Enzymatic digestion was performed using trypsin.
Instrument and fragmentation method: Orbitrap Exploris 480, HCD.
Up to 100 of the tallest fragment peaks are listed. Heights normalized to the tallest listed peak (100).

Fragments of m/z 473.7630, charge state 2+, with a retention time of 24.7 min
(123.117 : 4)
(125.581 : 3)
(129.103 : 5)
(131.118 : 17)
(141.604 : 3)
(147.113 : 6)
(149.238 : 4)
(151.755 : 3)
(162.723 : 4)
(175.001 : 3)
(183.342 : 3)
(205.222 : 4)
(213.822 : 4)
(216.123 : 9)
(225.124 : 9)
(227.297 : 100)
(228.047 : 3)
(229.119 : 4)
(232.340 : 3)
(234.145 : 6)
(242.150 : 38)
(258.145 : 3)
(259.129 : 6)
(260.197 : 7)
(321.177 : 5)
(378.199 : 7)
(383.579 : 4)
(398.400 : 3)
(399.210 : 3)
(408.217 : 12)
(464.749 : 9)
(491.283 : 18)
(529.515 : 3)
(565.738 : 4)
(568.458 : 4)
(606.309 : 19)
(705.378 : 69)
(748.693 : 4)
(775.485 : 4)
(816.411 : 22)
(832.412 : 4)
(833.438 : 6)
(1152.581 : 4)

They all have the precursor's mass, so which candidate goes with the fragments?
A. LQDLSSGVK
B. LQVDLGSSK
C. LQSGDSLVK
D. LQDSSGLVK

B fits best. The b and y ions that match come to 4 for A, 9 for B, 4 for C and 4 for D.

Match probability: 0.99
Peak assignments:
y7: 705.378
b2: 242.150
y8-NH3: 816.411
y6: 606.309
y5: 491.283
y8-H2O²⁺: 408.217
b2-NH3: 225.124
y4: 378.199
y1: 147.113
y8: 833.438
y2: 234.145
y3: 321.177
y1-H2O: 129.103
int. DL: 229.119
int. LGS: 258.145